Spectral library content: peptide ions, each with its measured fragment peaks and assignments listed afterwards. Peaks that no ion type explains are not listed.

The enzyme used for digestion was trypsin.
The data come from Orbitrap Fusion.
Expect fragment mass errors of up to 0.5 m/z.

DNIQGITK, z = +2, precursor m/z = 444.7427
129.07 21 y1-H2O
147.09 25 y1
202.09 17 a2
212.06 17 b2-H2O
213.03 20 b2-NH3
230.06 100 b2
248.14 50 y2
315.12 4 a3
325.12 8 b3-H2O
326.10 9 b3-NH3
330.15 5 y6^2
343.08 19 b3
361.19 9 y3
400.18 10 y4-H2O
418.25 89 y4
419.22 15 y4 isotope
454.16 5 b4-NH3
511.20 8 b5-NH3
528.25 22 b5
529.30 67 y5-NH3
530.22 12 y5-NH3 isotope
546.25 61 y5
547.27 12 y5 isotope
659.35 57 y6
660.36 12 y6 isotope
Match probability: 0.90